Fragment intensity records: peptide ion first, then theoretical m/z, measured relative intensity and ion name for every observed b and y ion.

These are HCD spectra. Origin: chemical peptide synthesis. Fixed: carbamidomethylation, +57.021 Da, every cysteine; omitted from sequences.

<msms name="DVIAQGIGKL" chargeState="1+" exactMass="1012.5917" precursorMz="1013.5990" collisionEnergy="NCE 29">
<moz>215.103 260.197 317.218 328.187 399.224 430.302 487.324 527.282 584.304 615.382 686.420 697.388 754.409 799.504 882.504 898.572</moz>
<I>230 90 270 500 400 180 810 160 1000 250 540 270 80 170 50 90</I>
<label>"b2" "y2" "y3" "b3" "b4" "y4" "y5" "b5" "b6" "y6" "y7" "b7" "b8" "y8" "b9" "y9"</label>
</msms>

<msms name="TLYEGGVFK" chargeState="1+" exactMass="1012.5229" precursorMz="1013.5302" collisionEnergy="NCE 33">
<moz>147.113 215.139 294.181 378.202 393.250 450.271 507.293 564.266 621.288 636.335 720.356 799.398 867.425 912.483</moz>
<I>240 630 1000 270 270 430 980 40 300 530 150 510 20 80</I>
<label>"y1" "b2" "y2" "b3" "y3" "y4" "y5" "b5" "b6" "y6" "b7" "y7" "b8" "y8"</label>
</msms>

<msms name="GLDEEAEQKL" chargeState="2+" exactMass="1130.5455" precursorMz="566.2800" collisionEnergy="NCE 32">
<moz>132.102 171.113 260.197 286.140 388.255 415.182 517.298 544.225 588.335 615.262 717.378 744.305 846.420 872.363 961.447 1000.458</moz>
<I>60 650 430 390 240 70 180 40 450 50 390 30 350 20 1000 10</I>
<label>"y1" "b2" "y2" "b3" "y3" "b4" "y4" "b5" "y5" "b6" "y6" "b7" "y7" "b8" "y8" "b9"</label>
</msms>

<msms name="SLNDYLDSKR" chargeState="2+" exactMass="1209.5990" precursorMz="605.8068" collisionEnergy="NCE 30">
<moz>175.119 201.123 303.214 315.166 390.246 391.214 430.193 448.727 505.273 505.749 562.291 593.257 618.357 781.420 896.447 1010.490</moz>
<I>220 440 40 70 310 70 160 90 390 660 170 40 570 580 510 1000</I>
<label>"y1" "b2" "y2" "b3" "y3" "y6^2" "b4" "y7^2" "y4" "y8^2" "y9^2" "b5" "y5" "y6" "y7" "y8"</label>
</msms>

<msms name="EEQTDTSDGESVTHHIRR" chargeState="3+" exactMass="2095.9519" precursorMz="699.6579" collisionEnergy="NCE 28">
<moz>175.119 259.092 387.151 410.238 488.199 503.289 596.321 653.834 697.350 747.874 805.388 855.911 919.941 984.462</moz>
<I>40 70 40 20 10 50 260 140 450 640 760 1000 320 40</I>
<label>"y1" "b2" "b3" "y6^2" "b4" "y8^2" "y10^2" "y11^2" "y12^2" "y13^2" "y14^2" "y15^2" "y16^2" "y17^2"</label>
</msms>

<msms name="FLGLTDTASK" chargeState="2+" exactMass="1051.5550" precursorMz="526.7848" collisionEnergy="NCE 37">
<moz>147.113 234.145 261.160 305.182 318.181 406.230 521.257 622.304 735.388 792.410 905.494</moz>
<I>182 91 455 106 364 318 167 303 91 1000 121</I>
<label>"y1" "y2" "b2" "y3" "b3" "y4" "y5" "y6" "y7" "y8" "y9"</label>
</msms>

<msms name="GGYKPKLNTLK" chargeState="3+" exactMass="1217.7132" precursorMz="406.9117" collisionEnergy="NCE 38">
<moz>115.050 136.074 147.113 260.197 278.114 358.737 361.245 372.724 406.208 407.263 471.311 475.287 503.261 588.372 716.466 813.519</moz>
<I>100 1000 300 130 10 30 70 10 20 90 20 100 20 110 70 110</I>
<label>"b2" "Y immonium" "y1" "y2" "b3" "y6^2" "y3" "b7^2" "b4" "y7^2" "y8^2" "y4" "b5" "y5" "y6" "y7"</label>
</msms>

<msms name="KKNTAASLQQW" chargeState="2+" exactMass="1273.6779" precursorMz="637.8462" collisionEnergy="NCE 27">
<moz>205.097 257.197 333.156 371.240 407.743 461.214 471.772 472.288 535.801 543.325 574.298 614.362 661.330 701.394 732.367 814.478 942.537 1070.595 1146.590</moz>
<I>422 67 556 67 44 89 333 111 1000 200 22 333 67 156 44 422 889 244 44</I>
<label>"y1" "b2" "y2" "b3" "b8^2" "y3" "b9^2" "b4" "b10^2" "b5" "y4" "b6" "y5" "b7" "y6" "b8" "b9" "b10" "y10"</label>
</msms>

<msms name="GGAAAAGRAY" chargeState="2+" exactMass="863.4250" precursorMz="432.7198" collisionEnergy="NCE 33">
<moz>115.050 182.081 186.087 253.118 257.124 304.661 328.162 340.180 342.183 409.219 466.241 537.278 608.315 679.352 750.389</moz>
<I>50 40 520 40 200 10 80 10 10 10 390 860 1000 400 30</I>
<label>"b2" "y1" "b3" "y2" "b4" "y6^2" "b5" "y7^2" "b9^2" "y3" "y4" "y5" "y6" "y7" "y8"</label>
</msms>

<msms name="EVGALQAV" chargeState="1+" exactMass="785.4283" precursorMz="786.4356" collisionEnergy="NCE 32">
<moz>118.086 229.118 286.140 317.182 357.177 470.261 598.320 669.357</moz>
<I>197 106 439 379 1000 394 227 258</I>
<label>"y1" "b2" "b3" "y3" "b4" "b5" "b6" "b7"</label>
</msms>

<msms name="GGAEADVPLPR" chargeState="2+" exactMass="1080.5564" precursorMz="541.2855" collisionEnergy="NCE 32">
<moz>115.050 175.119 186.087 272.172 315.130 385.256 386.167 482.309 501.194 581.377 600.262 696.404 767.441 896.484</moz>
<I>20 20 220 130 100 30 40 1000 50 480 40 480 460 130</I>
<label>"b2" "y1" "b3" "y2" "b4" "y3" "b5" "y4" "b6" "y5" "b7" "y6" "y7" "y8"</label>
</msms>

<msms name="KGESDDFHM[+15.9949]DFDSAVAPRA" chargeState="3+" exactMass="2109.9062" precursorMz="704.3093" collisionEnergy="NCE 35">
<moz>172.108 186.124 315.166 343.209 402.198 414.246 458.693 513.314 517.225 532.211 584.352 589.725 632.252 666.804 671.383 720.772 740.338 779.321 786.410 898.881 916.380 933.479 1048.506 1195.541</moz>
<I>20 90 90 420 40 540 260 420 90 70 290 220 290 140 1000 100 30 450 520 40 120 450 550 90</I>
<label>"y3^2" "b2" "b3" "y3" "b4" "y4" "b8^2" "y5" "b5" "b9^2" "y6" "b10^2" "b6" "y12^2" "y7" "b12^2" "y13^2" "b7" "y8" "y16^2" "b8" "y9" "y10" "y11"</label>
</msms>

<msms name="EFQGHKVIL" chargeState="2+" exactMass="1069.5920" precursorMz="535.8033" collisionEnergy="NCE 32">
<moz>132.102 245.186 277.118 413.714 470.256 471.282 472.349 599.257 609.408 666.430 727.352 826.421 939.505</moz>
<I>570 530 170 190 240 140 210 150 170 410 530 1000 130</I>
<label>"y1" "y2" "b2" "b7^2" "b8^2" "y8^2" "y4" "b5" "y5" "y6" "b6" "b7" "b8"</label>
</msms>

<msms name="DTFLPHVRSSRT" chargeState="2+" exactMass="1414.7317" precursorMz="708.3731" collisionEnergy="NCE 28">
<moz>217.082 364.150 450.231 470.260 477.234 526.802 600.336 648.844 650.860 711.346 939.512</moz>
<I>20 60 20 70 20 20 70 170 1000 10 30</I>
<label>"b2" "b3" "y4" "y8^2" "b4" "y9^2" "y10^2" "b11^2" "y11^2" "b6" "y8"</label>
</msms>